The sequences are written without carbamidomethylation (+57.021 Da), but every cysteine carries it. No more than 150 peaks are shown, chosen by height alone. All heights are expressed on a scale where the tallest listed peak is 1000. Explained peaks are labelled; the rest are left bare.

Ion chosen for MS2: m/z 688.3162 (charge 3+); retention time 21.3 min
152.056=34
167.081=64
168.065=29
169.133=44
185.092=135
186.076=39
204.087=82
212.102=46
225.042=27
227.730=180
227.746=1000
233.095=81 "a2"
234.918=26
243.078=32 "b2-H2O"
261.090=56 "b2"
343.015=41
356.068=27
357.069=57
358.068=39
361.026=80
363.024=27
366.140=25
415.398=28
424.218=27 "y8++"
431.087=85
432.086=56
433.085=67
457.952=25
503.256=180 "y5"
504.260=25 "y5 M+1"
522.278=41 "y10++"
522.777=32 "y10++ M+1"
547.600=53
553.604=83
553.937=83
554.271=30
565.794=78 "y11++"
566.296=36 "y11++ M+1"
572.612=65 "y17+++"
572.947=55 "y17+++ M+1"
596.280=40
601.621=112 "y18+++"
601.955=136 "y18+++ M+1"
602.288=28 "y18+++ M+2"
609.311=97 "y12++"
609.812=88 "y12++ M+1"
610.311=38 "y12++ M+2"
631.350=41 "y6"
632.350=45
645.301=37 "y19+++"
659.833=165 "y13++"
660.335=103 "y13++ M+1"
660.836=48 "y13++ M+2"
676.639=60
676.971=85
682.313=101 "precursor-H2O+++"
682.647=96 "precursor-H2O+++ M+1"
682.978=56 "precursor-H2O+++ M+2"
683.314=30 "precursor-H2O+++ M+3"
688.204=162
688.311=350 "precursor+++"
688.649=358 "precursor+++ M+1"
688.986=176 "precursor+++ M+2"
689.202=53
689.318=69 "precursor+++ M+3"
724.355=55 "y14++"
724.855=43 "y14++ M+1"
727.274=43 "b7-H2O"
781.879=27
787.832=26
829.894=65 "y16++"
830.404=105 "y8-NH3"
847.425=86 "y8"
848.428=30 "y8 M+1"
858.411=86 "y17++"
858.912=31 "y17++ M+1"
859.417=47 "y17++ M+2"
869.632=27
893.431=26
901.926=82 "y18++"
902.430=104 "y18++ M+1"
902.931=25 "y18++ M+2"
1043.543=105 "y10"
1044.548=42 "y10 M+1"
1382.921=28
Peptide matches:
* EMSGPNETSSPVSEKPSGSR, probability 99%
Mods: none | Formula: C82H135N25O35S | Intensity explained: 55% | Bonds covered: 12 of 19 | Order not fixed by the main ion series: P5-N6, P11-V12, S13-E14, P16-R20

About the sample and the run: Enzyme: trypsin. Tandem mass spectra were obtained by HCD.